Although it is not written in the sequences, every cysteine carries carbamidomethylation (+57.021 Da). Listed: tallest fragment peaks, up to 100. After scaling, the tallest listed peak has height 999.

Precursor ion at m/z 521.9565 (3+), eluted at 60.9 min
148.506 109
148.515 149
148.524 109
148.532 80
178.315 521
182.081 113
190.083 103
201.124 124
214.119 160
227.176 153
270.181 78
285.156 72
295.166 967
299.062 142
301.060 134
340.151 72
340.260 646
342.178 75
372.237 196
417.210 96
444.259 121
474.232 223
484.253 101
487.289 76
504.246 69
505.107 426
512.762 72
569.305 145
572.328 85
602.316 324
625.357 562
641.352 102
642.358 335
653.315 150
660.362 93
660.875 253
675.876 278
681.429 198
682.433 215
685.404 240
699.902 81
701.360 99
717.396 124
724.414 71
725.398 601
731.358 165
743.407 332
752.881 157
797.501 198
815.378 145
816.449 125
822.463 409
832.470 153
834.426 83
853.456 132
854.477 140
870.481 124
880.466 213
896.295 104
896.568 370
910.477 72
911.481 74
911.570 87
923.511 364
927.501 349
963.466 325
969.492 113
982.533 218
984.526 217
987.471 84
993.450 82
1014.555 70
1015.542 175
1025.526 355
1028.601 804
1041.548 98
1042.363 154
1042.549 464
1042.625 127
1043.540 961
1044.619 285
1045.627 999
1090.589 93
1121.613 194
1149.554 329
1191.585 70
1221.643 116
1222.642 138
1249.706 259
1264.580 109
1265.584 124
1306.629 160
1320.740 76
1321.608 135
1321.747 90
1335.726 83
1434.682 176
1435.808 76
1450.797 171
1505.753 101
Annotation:
| m/z | ion |
|---|---|
| 1090.589 | y10 |
| 675.876 | y12 2+ |
| 444.259 | z4 |
| 642.358 | z6 |
| 743.407 | z7 |
| 880.466 | z8 |
| 1221.643 | z11 |
| 717.396 | z13 2+ |
| 214.119 | b2 |
| 685.404 | c6 |
| 822.463 | c7 |
| 923.511 | c8 |
| 1121.613 | c10 |
| 1249.706 | c11 |
| 625.357 | c11 2+ |
| 1320.740 | c12 |
| 660.875 | c12 2+ |
| 641.352 | y6-NH3 |
| 1222.642 | z11+H |
| 1335.726 | z12+H |
| 1321.747 | c12 iso1 |
Proposed sequence: NVLFPPHTTPKAEL
Certainty: near certain
Also possible: none
Molecular formula: C73H114N18O20
Theoretical neutral mass: 1562.8457 Da
Matched intensity: 22%
Backbone bonds with an ion: 10 of 13
Protein match: Phosphatidylcholine-sterol acyltransferase (LCAT, P04180)
Location: 29-42
Species: Homo sapiens
Neutral mass: 1562.848 Da
Residues whose order the peaks leave open: T9-P10, E13-L14

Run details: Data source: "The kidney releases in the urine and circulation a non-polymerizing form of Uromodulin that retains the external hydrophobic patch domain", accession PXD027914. Source species: Homo sapiens. Recorded for this sample: method: Orbitrap Fusion Lumos, chymotrypsin digest, EThcD. The protease here was chymotrypsin. Frag. method: EThcD.